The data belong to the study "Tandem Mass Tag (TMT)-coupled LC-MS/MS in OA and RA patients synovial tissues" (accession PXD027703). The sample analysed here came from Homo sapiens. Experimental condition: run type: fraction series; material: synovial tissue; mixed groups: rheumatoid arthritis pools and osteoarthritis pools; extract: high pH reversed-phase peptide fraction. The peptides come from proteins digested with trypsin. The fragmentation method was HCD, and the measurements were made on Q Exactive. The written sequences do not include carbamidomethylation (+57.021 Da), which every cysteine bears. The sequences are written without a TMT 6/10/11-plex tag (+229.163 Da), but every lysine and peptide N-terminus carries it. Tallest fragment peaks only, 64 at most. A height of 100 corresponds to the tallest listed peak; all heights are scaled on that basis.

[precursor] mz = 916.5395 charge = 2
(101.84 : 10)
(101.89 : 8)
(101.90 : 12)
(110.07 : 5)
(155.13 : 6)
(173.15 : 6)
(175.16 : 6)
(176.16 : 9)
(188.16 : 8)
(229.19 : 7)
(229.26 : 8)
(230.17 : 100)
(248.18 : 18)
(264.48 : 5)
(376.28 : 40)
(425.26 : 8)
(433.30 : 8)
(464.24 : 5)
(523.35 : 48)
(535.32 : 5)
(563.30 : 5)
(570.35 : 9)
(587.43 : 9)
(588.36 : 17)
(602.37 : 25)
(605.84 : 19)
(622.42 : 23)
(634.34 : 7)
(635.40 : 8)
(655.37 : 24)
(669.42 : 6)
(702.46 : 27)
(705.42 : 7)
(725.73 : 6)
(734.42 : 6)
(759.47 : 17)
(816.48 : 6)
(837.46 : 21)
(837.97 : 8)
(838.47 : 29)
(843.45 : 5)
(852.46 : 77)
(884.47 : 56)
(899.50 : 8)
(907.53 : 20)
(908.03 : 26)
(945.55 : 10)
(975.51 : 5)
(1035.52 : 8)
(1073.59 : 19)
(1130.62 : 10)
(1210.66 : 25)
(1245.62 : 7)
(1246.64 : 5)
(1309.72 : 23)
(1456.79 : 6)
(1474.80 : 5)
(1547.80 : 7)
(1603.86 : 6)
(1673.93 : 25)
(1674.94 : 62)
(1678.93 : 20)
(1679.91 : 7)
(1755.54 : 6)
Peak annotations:
| m/z | ion |
|---|---|
| 376.28 | y1 +K |
| 523.35 | y2 +F |
| 622.42 | y3 +V |
| 759.47 | y4 +H |
| 1130.62 | y7 +NEQ |
| 1245.62 | y8 +D |
| 587.43 | b1 +K |
| 702.46 | b2 +D |
| 816.48 | b3 +N |
| 945.55 | b4 +E |
| 1073.59 | b5 +Q |
| 1210.66 | b6 +H |
| 605.84 | b6++ |
| 1309.72 | b7 +V |
| 655.37 | b7++ |
| 1456.79 | b8 +F |
| 907.53 | precursor-H2O++ |
| 908.03 | precursor-NH3++ |
| 110.07 | imm. H |
| 230.17 | tag ion |
Best match: KDNEQHVFK (prob. 99%)
Mods: only the fixed ones; Formula: C74[13C]12H137N18[15N]3O22; Calculated mass: 1831.0561 Da; Explained intensity: 44%; Cleavages seen: 8 of 8; Source protein: Complement factor B (CFB, P00751); Position in protein: 446-454; Taxon: Homo sapiens; Order taken from the database: none